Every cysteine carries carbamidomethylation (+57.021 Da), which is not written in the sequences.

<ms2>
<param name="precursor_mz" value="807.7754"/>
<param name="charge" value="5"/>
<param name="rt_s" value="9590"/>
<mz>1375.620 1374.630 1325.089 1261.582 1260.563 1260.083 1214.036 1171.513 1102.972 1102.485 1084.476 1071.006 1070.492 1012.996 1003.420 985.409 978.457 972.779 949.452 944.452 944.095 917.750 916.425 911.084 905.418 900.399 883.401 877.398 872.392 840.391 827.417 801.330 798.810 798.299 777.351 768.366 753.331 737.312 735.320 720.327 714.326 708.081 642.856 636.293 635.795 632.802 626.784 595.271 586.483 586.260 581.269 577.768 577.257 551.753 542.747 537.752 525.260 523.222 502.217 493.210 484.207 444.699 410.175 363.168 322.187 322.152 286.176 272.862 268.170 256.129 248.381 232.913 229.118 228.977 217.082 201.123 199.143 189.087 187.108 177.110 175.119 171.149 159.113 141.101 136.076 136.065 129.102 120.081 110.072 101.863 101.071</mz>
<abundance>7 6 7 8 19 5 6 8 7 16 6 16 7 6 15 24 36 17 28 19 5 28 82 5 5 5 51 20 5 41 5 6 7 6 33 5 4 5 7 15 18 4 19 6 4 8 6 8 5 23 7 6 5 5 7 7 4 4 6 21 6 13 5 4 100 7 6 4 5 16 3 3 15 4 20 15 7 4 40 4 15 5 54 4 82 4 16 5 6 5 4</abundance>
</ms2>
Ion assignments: y1 +R = 175.119; y2 +F = 322.187; y6 = 720.327; y7 +G = 777.351; y10^2 +GSK = 525.260; y12^2 +SQ = 632.802; y13^2 +Y = 714.326; y15^2 +LL = 827.417; y17^2 +YA = 944.452; y18^2 +H = 1012.996; y19^2 +D = 1070.492; y20^3 +Y = 768.366; y22^2 +TD = 1260.083; y22^3 = 840.391; y23^3 +E = 883.401; y24^3 +V = 916.425; y25^3 +V = 949.452; y26^3 +S = 978.457; b3 +SPH = 322.152; b7 = 753.331; b9 +YS = 1003.420; b9^2 = 502.217; b10 +V = 1102.485; b10^2 = 551.753; b11^2 +S = 595.271; b7-H2O = 735.320; b9-H2O = 985.409; b9-H2O^2 = 493.210; b10-H2O = 1084.476; b10-H2O^2 = 542.747; b11-H2O = 1171.513; b11-H2O^2 = 586.260; b12-H2O^2 = 635.795; int SV-CO = 159.113; int VV-CO = 171.149; int SV = 187.108; int ST = 189.087; int VV = 199.143; int VE-CO = 201.123; int TD = 217.082; int VE = 229.118; int VSV = 286.176; imm Q = 101.071; imm H = 110.072; imm F = 120.081; imm Y = 136.076; b12-H2O^2 13C = 636.293
Possible identities:
1. SPHWGSTYSVSVVETDYDHYALLYSQGSKGPGEDFR: 0.99
Formula: C181H256N46O60; Calculated monoisotopic mass: 4033.8395 Da; Error: +0.3 ppm; Matched intensity: 72%; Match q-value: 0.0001; Species: Macaca mulatta; Observed mass: 4033.841 Da

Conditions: The sample material stems from Macaca mulatta. Pharmacoproteomics of rhesus macaque cerebrospinal fluid after a single oral dose of the BACE inhibitor MBI-4 or vehicle, to find in vivo BACE1 substrates. CSF was sampled before dosing and at 12 and 24 h after dosing, with three animals per dose level. Conditions of this sample: material: cerebrospinal fluid. Digestion protease: trypsin. Acquired on Q Exactive with HCD.